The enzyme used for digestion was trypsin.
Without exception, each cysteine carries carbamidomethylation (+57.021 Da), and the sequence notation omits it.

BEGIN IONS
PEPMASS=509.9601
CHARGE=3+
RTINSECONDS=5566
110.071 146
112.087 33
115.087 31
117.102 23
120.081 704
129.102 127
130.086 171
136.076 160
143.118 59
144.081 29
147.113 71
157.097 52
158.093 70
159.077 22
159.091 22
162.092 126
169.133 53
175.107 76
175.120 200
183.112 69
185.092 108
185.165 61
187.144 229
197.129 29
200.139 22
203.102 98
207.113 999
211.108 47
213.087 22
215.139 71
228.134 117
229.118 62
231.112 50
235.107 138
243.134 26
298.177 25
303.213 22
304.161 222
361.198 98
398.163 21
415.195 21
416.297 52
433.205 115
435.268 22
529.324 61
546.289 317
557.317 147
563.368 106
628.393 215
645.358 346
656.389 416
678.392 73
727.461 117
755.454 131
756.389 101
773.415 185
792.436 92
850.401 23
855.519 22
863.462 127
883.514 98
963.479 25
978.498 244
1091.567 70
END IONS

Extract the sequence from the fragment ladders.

Precursor m/z 509.9601 at 3+ works out to 1526.858 Da neutral mass.

y ions in order from the C-terminus, measured from water plus a proton (19.018):
y1 175.120: +156.102 = R
y2 304.161: +129.041 = E
y3 433.205: +129.044 = E
y4 546.289: +113.084 = L/I
y5 645.358: +99.069 = V
y6 773.415: +128.057 = Q
The gap from the last y ion to the whole peptide (MH+) is 754.45, which corresponds to a gap that this step does not resolve

b series | from N-terminus | start H+ (1.007):
b? 361.198: +360.191 = a gap that this step does not resolve
b? 557.317: +196.119 = perhaps P + V (order unknown)
b? 656.389: +99.072 = V
b? 755.454: +99.065 = V
b? 883.514: +128.060 = Q

Reading, N- to C-terminus: <360.191><196.119>VVQVLEER (unresolved stretches are given as masses). Each L may be isoleucine.

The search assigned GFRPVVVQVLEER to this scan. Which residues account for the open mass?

360.191 = GFR (calculated 360.191)
196.119 = PV (calculated 196.121)
Calculated mass 1526.857 Da; observed 1526.858 Da.

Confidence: firm
Fragment annotation:
120.081: immonium F
656.389: b6
645.358: y5
546.289: y4
304.161: y2
628.393: a6
175.120: y1
773.415: y6
557.317: b5
755.454: b7
228.134: internal VQ
727.461: a7
433.205: y3
756.389: y6-17
361.198: b3
883.514: b8
215.139: internal LE-28
158.093: y1-17
529.324: a5
169.133: internal PV-28
112.087: immonium R-17
197.129: internal PV
243.134: internal LE
855.519: a8
200.139: internal VQ-28
415.195: y3-18